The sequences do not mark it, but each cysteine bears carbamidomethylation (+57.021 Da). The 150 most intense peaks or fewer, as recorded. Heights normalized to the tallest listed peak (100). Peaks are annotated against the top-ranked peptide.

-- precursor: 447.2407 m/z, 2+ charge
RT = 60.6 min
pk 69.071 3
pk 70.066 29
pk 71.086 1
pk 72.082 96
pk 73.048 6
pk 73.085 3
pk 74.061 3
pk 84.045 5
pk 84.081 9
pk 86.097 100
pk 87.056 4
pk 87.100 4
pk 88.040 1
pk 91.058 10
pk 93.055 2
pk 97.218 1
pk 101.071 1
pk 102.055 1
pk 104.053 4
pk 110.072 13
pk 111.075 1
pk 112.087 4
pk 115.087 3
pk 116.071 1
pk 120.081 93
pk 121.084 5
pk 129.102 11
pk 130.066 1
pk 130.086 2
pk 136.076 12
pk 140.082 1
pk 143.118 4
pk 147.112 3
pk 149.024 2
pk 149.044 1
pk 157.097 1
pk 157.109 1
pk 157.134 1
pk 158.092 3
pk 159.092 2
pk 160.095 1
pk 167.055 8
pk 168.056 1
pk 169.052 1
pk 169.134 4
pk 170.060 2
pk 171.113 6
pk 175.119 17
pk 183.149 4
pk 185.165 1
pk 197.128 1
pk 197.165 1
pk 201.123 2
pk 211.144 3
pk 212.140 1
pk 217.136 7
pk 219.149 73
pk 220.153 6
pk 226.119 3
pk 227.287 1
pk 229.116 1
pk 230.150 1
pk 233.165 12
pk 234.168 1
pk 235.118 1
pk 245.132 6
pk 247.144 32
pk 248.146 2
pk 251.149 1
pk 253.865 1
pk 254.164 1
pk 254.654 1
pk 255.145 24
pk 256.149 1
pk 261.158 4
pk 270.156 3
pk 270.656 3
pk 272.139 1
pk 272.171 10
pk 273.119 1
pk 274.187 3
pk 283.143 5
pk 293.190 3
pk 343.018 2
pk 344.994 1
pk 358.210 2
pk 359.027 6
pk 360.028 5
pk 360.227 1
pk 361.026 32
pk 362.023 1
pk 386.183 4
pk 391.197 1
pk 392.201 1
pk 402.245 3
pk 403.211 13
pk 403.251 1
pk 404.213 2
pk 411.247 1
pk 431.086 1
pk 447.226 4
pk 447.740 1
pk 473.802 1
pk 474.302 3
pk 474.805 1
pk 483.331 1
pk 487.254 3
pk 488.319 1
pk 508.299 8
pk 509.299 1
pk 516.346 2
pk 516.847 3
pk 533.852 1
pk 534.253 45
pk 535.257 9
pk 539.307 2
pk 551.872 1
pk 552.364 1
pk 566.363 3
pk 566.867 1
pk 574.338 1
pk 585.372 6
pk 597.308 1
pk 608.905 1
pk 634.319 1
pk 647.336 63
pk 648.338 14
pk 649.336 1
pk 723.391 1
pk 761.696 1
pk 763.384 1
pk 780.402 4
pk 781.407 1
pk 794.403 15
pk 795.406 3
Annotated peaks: y1 at 175.12, y2 at 272.17, y3 at 403.21, y4 at 534.25, y5 at 647.34, y6 at 794.40, b2 at 247.14, b3 at 360.23, y1-H2O at 157.11, y1-NH3 at 158.09, y2-NH3 at 255.15, y3-NH3 at 386.18, a2 at 219.15, int(IM-CO) at 217.14, int(FI-CO) at 233.17, int(IM) at 245.13, int(FI) at 261.16, int(FIM) at 392.20, immonium P at 70.07, immonium V at 72.08, immonium L/I at 86.10, immonium M at 104.05, immonium R-NH3 at 112.09, immonium F at 120.08, immonium V M+1 at 73.09, immonium L/I M+1 at 87.10, immonium F M+1 at 121.08, a2 M+1 at 220.15, int(FI-CO) M+1 at 234.17, b2 M+1 at 248.15, y2-NH3 M+1 at 256.15, y3 M+1 at 404.21, y4 M+1 at 535.26, y5 M+1 at 648.34, y5 M+2 at 649.34, y6 M+1 at 795.41
Putative peptide: VFIMMPR
Probability: 0.99
PTMs: none | Elemental formula: C41H68N10O8S2 | Theoretical neutral mass: 892.4663 Da | Error: +0.6 ppm | Share of listed intensity explained: 72% | Backbone bonds with an ion: 6 of 6 | Species: Myxococcus xanthus | Measured neutral mass: 892.467 Da | Residues whose order the peaks leave open: none

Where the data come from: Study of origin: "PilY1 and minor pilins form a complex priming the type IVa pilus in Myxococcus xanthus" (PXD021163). Sampled organism(s): Myxococcus xanthus DK 1622. The sample: strain: DK1622 derivative. Enzyme used for proteolysis: trypsin. MS/MS acquired on Q Exactive.